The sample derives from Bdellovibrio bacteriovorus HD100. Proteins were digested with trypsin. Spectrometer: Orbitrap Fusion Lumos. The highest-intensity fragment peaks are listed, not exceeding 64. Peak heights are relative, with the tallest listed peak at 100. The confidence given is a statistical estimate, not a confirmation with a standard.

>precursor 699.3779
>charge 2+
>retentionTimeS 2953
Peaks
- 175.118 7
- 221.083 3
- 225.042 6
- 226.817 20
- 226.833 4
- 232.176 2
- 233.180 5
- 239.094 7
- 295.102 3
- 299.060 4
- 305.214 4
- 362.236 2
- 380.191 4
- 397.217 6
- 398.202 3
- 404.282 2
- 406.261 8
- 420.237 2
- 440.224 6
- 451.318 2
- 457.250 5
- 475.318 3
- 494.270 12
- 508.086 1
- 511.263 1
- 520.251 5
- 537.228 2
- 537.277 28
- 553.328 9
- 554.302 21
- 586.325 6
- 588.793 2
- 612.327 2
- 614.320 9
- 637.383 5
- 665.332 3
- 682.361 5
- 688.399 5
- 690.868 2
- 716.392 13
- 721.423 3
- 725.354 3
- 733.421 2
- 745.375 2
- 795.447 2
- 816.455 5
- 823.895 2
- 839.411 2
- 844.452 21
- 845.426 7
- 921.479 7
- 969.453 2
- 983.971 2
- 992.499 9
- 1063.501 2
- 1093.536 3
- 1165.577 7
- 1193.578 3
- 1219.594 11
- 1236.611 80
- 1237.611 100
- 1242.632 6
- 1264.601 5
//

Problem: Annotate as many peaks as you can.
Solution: y1 +R = 175.118 | y4 +PGQ = 457.250 | y5 +P = 554.302 | y6 +Q = 682.361 | y7 +Y = 845.426 | y8 +F = 992.499 | b1 +[TMTpro]-T = 406.261 | b2 +F = 553.328 | b3 +Y = 716.392 | b4 +Q = 844.452 | y4-NH3 = 440.224 | y5-NH3 = 537.277 | y6-NH3 = 665.332 | a3 = 688.399 | a4 = 816.455 | parent-NH3²⁺ = 690.868 | internal QPPG = 380.191 | tag ion = 305.214

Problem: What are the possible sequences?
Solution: [TMTpro]-TFYQPPGQR [confident]